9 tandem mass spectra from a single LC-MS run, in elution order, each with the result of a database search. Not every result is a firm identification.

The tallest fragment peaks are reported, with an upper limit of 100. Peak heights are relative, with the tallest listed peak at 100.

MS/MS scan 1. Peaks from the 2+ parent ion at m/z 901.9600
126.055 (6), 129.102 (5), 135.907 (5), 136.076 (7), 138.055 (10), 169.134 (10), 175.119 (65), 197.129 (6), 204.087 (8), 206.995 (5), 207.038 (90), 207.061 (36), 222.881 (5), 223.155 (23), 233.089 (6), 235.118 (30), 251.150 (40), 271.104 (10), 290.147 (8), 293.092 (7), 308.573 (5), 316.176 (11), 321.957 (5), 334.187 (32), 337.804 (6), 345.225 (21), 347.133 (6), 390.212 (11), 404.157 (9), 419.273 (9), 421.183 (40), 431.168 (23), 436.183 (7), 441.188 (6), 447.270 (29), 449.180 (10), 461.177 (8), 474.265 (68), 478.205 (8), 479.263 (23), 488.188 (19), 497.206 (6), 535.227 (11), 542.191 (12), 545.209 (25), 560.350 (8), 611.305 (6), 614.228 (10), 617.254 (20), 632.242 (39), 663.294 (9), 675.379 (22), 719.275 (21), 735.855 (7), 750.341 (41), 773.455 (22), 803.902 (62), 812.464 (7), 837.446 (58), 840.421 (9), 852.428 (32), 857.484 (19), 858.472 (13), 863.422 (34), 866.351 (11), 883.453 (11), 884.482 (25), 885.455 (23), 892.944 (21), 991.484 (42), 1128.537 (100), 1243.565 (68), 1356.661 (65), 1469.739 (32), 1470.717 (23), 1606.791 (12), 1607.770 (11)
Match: VPHLIDHQISSGENTR
Confidence in the match: very high
Close rivals: n/a
Elemental formula: C76H123N25O26
Precursor error: -0.9 ppm
Bond coverage: 11 of 15
From protein: SR-related and CTD-associated factor 8 (SCAF8, Q9UPN6)
Precursor neutral mass: 1801.905 Da
Fragment annotation:
169.134 → a2
175.119 → y1
197.129 → b2
223.155 → internal HL-28
235.118 → internal PH
251.150 → internal HL
316.176 → b3-18
334.187 → b3
390.212 → y3
419.273 → a4
447.270 → b4
479.263 → internal HLID
560.350 → b5
675.379 → b6
750.341 → y7
803.902 → y14^2
852.428 → y15^2
863.422 → y8
892.944 → precursor-18^2
991.484 → y9
1128.537 → y10
1243.565 → y11
1356.661 → y12
1469.739 → y13
1606.791 → y14

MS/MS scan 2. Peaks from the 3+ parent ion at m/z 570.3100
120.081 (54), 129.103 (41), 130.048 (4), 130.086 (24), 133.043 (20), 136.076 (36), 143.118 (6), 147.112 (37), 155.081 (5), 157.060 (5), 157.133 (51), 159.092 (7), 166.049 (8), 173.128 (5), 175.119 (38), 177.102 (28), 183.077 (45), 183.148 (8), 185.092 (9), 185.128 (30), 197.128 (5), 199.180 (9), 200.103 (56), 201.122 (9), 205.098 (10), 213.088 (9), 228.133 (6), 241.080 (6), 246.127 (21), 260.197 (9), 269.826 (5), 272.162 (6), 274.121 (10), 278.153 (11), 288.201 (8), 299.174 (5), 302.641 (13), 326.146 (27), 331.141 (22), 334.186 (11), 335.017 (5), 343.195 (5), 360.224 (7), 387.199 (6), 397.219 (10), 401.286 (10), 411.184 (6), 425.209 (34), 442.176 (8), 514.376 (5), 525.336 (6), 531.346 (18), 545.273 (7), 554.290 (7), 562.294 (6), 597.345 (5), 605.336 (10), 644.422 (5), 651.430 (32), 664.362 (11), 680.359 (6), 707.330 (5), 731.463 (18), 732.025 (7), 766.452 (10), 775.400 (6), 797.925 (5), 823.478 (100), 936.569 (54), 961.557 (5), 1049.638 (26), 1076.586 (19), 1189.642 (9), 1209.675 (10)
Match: AQEGLC(+57.02)LIGDHLLLR via the M+1 peak
Confidence in the match: high
Close rivals: n/a
Elemental formula: C74H126N22O22S
Bond coverage: 11 of 14
From protein: 3'-5' exoribonuclease HELZ2 (HELZ2, Q9BYK8)
Precursor neutral mass: 1707.908 Da (M+1 peak)
Fragment annotation:
133.043 → imm. C(cam)
175.119 → y1
183.077 → b2-17
200.103 → b2
288.201 → y2
331.141 → internal GLC(+57.02)
401.286 → y3
514.376 → y4
525.336 → y9^2
605.336 → y10^2
651.430 → y5
766.452 → y6
823.478 → y7
936.569 → y8
1049.638 → y9
1209.675 → y10

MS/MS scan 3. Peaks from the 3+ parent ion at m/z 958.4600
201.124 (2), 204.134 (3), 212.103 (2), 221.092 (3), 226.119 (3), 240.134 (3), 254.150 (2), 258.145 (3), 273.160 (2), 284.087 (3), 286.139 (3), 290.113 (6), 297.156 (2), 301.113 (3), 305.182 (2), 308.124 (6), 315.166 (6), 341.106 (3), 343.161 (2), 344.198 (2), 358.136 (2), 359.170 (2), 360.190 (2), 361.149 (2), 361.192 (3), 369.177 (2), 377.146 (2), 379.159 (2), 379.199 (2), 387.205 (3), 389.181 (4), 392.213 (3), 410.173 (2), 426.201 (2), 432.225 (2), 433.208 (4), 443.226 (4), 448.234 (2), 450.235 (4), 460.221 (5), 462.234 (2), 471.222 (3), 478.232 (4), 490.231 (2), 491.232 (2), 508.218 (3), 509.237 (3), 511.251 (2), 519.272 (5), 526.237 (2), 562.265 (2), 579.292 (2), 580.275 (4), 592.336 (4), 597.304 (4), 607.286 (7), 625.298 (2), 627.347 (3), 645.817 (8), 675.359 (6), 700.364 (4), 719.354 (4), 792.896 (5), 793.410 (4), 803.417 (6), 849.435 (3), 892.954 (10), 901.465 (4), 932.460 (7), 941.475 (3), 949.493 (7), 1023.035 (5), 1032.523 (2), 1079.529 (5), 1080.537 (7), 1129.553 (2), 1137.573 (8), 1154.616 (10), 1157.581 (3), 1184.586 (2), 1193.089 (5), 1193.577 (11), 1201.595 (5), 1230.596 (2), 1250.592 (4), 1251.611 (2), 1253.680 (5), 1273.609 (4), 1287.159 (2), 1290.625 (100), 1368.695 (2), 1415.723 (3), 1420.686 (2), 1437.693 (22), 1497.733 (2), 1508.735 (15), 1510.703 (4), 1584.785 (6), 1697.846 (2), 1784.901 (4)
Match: GQDGLQNDFLSISEDVPRPPDTVSTGK via the M+1 peak
Confidence in the match: moderate
Close rivals: GQDGLQ(+0.98)NDFLSISEDVPRPPDTVSTGK (very low); GQDGLQN(+0.98)DFLSISEDVPRPPDTVSTGK (very low)
From protein: Pseudouridylate synthase 7 homolog (PUS7, Q96PZ0)
Precursor neutral mass: 2872.358 Da (M+1 peak)
Fragment annotation under the best match:
204.134 → y2
284.087 → b3-17
286.139 → internal DGL
301.113 → b3
305.182 → y3
341.106 → b4-17
358.136 → b4
377.146 → internal NDF
392.213 → y4
443.226 → a5
471.222 → b5
490.231 → internal NDFL
592.336 → y6
627.347 → y12^2
792.896 → y15^2
849.435 → y16^2
892.954 → y17^2
901.465 → y9
949.493 → y18^2
1023.035 → y19^2
1080.537 → y20^2
1137.573 → y21^2
1154.616 → y11
1193.089 → y22-17^2
1201.595 → y22^2
1253.680 → y12
1368.695 → y13
1497.733 → y14
1584.785 → y15
1697.846 → y16
1784.901 → y17

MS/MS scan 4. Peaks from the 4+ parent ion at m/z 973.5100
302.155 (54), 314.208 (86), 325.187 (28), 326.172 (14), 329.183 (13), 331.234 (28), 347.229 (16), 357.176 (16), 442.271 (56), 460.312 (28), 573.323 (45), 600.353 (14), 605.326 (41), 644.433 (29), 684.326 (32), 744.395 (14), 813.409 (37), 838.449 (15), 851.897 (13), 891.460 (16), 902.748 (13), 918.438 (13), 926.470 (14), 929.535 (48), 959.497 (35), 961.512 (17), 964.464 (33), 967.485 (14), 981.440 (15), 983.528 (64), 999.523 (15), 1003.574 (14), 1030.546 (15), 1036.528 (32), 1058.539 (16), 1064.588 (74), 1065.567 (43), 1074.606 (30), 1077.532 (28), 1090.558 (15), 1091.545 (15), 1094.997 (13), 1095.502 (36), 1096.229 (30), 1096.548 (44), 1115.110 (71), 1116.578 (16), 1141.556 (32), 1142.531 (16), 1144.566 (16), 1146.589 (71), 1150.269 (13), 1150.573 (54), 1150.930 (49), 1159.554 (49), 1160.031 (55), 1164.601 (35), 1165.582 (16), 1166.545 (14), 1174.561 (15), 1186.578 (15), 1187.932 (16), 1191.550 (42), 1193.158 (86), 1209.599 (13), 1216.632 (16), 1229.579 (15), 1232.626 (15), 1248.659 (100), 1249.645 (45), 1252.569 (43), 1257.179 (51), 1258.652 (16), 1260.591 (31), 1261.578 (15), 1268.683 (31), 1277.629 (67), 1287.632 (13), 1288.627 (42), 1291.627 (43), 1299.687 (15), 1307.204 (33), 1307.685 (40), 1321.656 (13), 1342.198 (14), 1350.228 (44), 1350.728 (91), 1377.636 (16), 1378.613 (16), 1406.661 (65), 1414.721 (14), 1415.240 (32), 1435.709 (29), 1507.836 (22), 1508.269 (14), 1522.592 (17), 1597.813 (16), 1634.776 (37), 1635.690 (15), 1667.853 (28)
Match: SLLQYGGSANAESVQGVTPLHLAAQEGHAEMVALLLSK via the M+1 peak
Confidence in the match: high
Close rivals: n/a
Elemental formula: C170H277N47O55S
Bond coverage: 17 of 37
From protein: Ankyrin-1 (ANK1, P16157)
Precursor neutral mass: 3890.011 Da (M+1 peak)
Fragment annotation:
302.155 → internal MVA
314.208 → b3
347.229 → y3
442.271 → b4
460.312 → y4
605.326 → b5
644.433 → y6
838.449 → y24^3
959.497 → y18^2
1003.574 → y9
1064.588 → y20^2
1074.606 → y10
1115.110 → y21^2
1150.269 → y34^3
1174.561 → b12-17
1191.550 → b12
1193.158 → y23^2
1248.659 → b37^3
1257.179 → y24^2
1260.591 → b13-18
1261.578 → b13-17
1268.683 → y12
1350.228 → y26^2
1350.728 → y26^2 13C
1435.709 → b29-17^2
1667.853 → y16

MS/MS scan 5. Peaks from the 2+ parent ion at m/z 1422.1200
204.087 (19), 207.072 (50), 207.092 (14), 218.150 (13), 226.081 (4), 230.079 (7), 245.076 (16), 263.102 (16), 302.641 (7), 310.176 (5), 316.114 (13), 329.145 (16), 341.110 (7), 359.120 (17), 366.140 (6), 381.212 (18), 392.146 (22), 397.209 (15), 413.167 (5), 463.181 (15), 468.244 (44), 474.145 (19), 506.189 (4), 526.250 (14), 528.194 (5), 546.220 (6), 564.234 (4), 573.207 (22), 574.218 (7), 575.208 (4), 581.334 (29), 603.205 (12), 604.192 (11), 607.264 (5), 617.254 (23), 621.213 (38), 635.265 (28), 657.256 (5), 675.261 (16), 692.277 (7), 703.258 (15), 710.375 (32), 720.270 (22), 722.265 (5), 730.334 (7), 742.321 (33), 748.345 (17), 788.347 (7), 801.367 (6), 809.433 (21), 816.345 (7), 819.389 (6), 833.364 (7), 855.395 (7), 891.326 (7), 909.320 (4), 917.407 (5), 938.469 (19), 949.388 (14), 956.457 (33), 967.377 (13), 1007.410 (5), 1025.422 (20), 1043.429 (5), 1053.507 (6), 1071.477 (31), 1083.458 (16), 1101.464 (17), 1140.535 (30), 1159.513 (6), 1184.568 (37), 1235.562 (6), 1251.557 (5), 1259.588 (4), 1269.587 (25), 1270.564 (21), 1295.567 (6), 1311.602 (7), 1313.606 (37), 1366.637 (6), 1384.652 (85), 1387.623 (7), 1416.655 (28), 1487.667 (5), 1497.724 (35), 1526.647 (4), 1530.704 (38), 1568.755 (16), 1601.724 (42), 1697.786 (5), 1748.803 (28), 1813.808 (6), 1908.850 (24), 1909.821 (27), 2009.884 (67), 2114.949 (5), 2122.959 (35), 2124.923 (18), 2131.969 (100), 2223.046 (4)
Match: FDENDVITC(+57.02)FANFESDEVELSYAK via the M+1 peak
Confidence in the match: high
Close rivals: n/a
Elemental formula: C125H180N28O46S
Bond coverage: 21 of 23
From protein: Heterogeneous nuclear ribonucleoprotein U (HNRNPU, Q00839)
Precursor neutral mass: 2842.225 Da (M+1 peak)
Fragment annotation:
218.150 → y2
263.102 → b2
329.145 → internal NDV
341.110 → internal DEN-18
359.120 → internal DEN
381.212 → y3
392.146 → b3
468.244 → y4
474.145 → internal DEND
506.189 → b4
581.334 → y5
603.205 → b5-18
604.192 → b5-17
621.213 → b5
703.258 → b6-17
710.375 → y6
720.270 → b6
801.367 → y14^2
809.433 → y7
816.345 → b7-17
833.364 → b7
938.469 → y8
1053.507 → y9
1140.535 → y10
1251.557 → y11-18
1269.587 → y11
1416.655 → y12
1530.704 → y13
1601.724 → y14
1748.803 → y15
1908.850 → y16
2009.884 → y17
2122.959 → y18

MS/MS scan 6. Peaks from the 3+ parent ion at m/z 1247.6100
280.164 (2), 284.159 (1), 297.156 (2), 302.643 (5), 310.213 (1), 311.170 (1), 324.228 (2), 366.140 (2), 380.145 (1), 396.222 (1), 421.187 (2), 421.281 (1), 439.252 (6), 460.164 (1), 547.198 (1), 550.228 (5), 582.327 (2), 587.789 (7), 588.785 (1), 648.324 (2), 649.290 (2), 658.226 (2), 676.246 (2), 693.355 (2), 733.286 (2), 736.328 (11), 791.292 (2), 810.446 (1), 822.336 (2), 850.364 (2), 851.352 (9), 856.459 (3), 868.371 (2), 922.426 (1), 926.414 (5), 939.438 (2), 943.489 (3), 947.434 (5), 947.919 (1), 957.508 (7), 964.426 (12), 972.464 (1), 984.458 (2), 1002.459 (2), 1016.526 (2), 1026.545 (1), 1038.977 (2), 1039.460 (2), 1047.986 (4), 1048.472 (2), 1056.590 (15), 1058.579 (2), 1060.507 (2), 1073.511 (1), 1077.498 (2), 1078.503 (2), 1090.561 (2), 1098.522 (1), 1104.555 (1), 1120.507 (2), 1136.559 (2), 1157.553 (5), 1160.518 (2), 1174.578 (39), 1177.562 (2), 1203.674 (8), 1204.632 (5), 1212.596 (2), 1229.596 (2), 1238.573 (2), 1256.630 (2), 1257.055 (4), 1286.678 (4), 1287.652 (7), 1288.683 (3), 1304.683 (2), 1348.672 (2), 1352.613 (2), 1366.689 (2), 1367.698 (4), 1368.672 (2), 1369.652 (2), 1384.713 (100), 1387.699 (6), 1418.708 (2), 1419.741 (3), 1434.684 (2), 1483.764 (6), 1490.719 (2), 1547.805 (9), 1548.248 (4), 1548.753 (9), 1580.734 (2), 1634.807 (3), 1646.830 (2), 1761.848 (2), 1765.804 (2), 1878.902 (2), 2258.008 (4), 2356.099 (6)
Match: ISPVIYHFVFTN(+0.98)ESNETDYVPLPIIDSVEC(+57.02)NK
Confidence in the match: very low
Close rivals: ISPVIYHFVFTNESN(+0.98)ETDYVPLPIIDSVEC(+57.02)NK (very low); ISPVIYHFVFTNESNETDYVPLPIIDSVEC(+57.02)NK via the M+1 peak (very low)
From protein: Zinc finger TRAF-type-containing protein 1 (ZFTRAF1, P0DTL6)
Precursor neutral mass: 3739.808 Da
Fragment annotation under the best match:
280.164 → b3-18
284.159 → internal SPV
310.213 → internal PVI
324.228 → internal LPI
380.145 → internal TDY
421.187 → y3
421.281 → internal PLPI
439.252 → internal PIID
460.164 → internal ESNE
550.228 → y4
587.789 → y10^2
649.290 → y5
736.328 → y6
810.446 → b7
851.352 → y7
957.508 → b8
964.426 → y8
1038.977 → b18-18^2
1039.460 → b18-17^2
1047.986 → b18^2
1056.590 → b9
1060.507 → y9-17
1077.498 → y9
1078.503 → y9 13C
1120.507 → b19-18^2
1157.553 → y10-17
1174.578 → y10
1203.674 → b10
1286.678 → b11-18
1287.652 → y11
1304.683 → b11
1366.689 → y12-18
1367.698 → y12-17
1384.713 → y12
1419.741 → b12
1483.764 → y13
1548.753 → b13
1646.830 → y14
1761.848 → y15
1878.902 → b16
2258.008 → b19

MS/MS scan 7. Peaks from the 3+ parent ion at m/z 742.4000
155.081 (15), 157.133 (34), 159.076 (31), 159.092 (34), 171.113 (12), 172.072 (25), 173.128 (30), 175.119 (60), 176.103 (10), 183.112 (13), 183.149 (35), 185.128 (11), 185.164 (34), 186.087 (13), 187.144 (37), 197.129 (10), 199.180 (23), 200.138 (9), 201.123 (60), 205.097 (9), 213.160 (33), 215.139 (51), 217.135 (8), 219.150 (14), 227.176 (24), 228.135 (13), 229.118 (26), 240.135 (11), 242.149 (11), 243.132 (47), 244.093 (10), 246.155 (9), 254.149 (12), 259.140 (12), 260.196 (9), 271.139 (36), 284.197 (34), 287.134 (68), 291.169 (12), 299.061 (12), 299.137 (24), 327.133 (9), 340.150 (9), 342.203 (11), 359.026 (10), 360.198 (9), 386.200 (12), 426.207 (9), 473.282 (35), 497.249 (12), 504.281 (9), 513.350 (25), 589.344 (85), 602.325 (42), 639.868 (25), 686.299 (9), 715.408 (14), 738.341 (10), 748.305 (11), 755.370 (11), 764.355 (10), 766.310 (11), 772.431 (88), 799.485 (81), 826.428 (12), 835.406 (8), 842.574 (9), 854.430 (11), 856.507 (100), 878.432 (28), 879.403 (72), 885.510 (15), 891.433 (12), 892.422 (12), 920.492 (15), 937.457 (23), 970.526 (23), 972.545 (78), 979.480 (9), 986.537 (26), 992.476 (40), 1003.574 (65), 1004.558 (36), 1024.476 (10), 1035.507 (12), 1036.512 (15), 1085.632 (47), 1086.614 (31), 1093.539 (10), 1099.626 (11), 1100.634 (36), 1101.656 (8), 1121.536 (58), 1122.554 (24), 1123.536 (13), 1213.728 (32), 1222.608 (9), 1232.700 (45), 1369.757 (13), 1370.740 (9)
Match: TGQVEIVEHFLSLGLEINAR
Confidence in the match: very high
Close rivals: n/a
Elemental formula: C99H161N27O31
Precursor error: -3.1 ppm
Bond coverage: 15 of 19
From protein: Ankyrin repeat domain-containing protein 2 (ANKRD2, Q9GZV1)
Precursor neutral mass: 2224.178 Da
Fragment annotation:
159.076 → b2
175.119 → y1
246.155 → y2
259.140 → a3
284.197 → internal LGL
287.134 → b3
342.203 → internal VEI
360.198 → y3
386.200 → b4
473.282 → y4
497.249 → b9^2
602.325 → y5
715.408 → y6
772.431 → y7
885.510 → y8
920.492 → y16^2
972.545 → y9
1085.632 → y10
1122.554 → b10-18
1123.536 → b10-17
1232.700 → y11
1369.757 → y12

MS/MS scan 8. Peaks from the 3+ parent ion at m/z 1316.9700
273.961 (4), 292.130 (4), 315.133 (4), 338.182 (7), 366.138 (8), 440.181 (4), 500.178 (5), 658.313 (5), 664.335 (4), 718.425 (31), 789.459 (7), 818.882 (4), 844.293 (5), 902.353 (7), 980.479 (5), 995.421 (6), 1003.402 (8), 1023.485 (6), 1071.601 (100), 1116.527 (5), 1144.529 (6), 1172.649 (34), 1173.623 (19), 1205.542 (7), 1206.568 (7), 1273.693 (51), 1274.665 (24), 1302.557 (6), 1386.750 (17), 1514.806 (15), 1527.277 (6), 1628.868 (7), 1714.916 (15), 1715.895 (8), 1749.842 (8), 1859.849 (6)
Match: DAVEEGDWTATVVDQQDC(+57.02)TLSLQLTTPANAPIGLYR via the M+1 peak
Confidence in the match: moderate
Close rivals: n/a
Precursor neutral mass: 3947.888 Da (M+1 peak)
Fragment annotation:
338.182 → y2
718.425 → y6
789.459 → y7
902.353 → b8
1003.402 → b9
1071.601 → y10
1172.649 → y11
1273.693 → y12
1386.750 → y13
1514.806 → y14
1714.916 → y16

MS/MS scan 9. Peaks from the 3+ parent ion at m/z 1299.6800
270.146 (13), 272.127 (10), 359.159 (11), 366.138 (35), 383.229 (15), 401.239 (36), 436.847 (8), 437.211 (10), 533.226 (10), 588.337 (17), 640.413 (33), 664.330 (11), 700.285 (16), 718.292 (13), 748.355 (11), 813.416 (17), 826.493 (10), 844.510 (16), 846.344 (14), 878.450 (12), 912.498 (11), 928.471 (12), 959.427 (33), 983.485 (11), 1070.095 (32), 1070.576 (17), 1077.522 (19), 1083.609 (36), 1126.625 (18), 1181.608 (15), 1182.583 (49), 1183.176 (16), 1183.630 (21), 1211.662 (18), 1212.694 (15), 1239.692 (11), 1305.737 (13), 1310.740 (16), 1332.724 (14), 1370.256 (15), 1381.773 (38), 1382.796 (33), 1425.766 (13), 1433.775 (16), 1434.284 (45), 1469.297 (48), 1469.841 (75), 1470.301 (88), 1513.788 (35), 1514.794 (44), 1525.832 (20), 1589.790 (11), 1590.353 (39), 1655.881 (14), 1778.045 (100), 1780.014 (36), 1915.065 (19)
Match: GDVTDTEQLAQEMLIISHHPSLVAVQSGLWPALLAR via the M+1 peak
Confidence in the match: high
Close rivals: n/a
Elemental formula: C173H279N47O53S
Bond coverage: 17 of 35
From protein: Stalled ribosome sensor GCN1 (GCN1, Q92616)
Precursor neutral mass: 3896.018 Da (M+1 peak)
Fragment annotation:
272.127 → b3
640.413 → y6
700.285 → b7-18
718.292 → b7
826.493 → y7
846.344 → b8
959.427 → b9
1070.095 → y20^2
1083.609 → y10
1126.625 → y21^2
1183.176 → y22^2
1211.662 → y11
1239.692 → y23^2
1310.740 → y12
1381.773 → y13
1433.775 → y26^2
1434.284 → y26^2 13C
1469.297 → y27^2
1525.832 → y28^2
1778.045 → y17
1915.065 → y18

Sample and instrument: Sample organism: Homo sapiens. Conditions of this sample: strain: OVISE; material: cultured cells; genotype: ARID1A mutant with tet-inducible wild-type ARID1A; treatment: vehicle (DMSO); time: 96 h; medium: RPMI 1640 with 10% fetal calf serum. Peptides were produced with trypsin as the protease. The fragmentation method was HCD.